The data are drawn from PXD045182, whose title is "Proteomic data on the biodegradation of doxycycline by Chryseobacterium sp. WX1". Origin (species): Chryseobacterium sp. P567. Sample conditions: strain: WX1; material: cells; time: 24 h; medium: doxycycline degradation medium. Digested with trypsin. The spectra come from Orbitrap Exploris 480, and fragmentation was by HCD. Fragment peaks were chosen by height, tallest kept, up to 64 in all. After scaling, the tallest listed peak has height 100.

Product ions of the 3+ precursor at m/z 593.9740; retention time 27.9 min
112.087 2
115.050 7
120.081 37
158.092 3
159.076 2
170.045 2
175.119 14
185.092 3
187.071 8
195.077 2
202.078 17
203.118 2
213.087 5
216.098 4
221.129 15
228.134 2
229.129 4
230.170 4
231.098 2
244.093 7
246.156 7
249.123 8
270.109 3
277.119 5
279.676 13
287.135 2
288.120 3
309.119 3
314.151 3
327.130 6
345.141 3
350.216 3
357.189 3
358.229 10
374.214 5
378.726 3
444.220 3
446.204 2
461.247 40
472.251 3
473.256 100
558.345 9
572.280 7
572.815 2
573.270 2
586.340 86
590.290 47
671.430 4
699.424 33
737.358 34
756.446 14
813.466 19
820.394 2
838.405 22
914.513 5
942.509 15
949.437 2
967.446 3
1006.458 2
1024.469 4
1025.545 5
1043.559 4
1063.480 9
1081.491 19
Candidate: [+229.1629]-QDIIGGETFESQAR [very likely]; [+229.1629]-QDILGGETFESQAR [long shot]
I/L variants: identical fragment masses.
Modified residues: a TMT 6/10/11-plex tag on the N-terminus | Calculated monoisotopic mass: 1778.9002 Da | Precursor mass error: -0.0 ppm | Measured neutral mass: 1778.900 Da
Marked peaks for the first candidate: 112.09 [Imm-R-NH3], 115.05 [int(GG)], 120.08 [Imm-F], 158.09 [y1-NH3], 159.08 [int(GE-CO)], 175.12 [y1], 187.07 [int(GE)], 213.09 [int(ET-H2O)], 216.10 [int(SQ)], 221.13 [int(TF-CO)], 228.13 [int(IGG)], 229.13 [y2-NH3], 230.17 [intact tag], 231.10 [int(ET)], 244.09 [int(GGE)], 246.16 [y2], 249.12 [int(TF)], 270.11 [int(GET-H2O)], 277.12 [int(FE)], 287.14 [y5-NH3++], 288.12 [int(GET)], 327.13 [int(ESQ-H2O)], 345.14 [int(ESQ)], 357.19 [y3-NH3], 358.23 [b1], 374.21 [y3], 444.22 [y4-NH3], 461.25 [y4], 473.26 [b2], 558.35 [a3], 572.28 [y5-H2O], 586.34 [b3], 590.29 [y5], 671.43 [a4], 699.42 [b4], 737.36 [y6], 756.45 [b5], 813.47 [b6], 820.39 [y7-H2O], 838.41 [y7], 914.51 [a7], 942.51 [b7], 949.44 [y8-H2O], 967.45 [y8], 1006.46 [y9-H2O], 1024.47 [y9], 1025.55 [b8-H2O], 1043.56 [b8], 1063.48 [y10-H2O], 1081.49 [y10]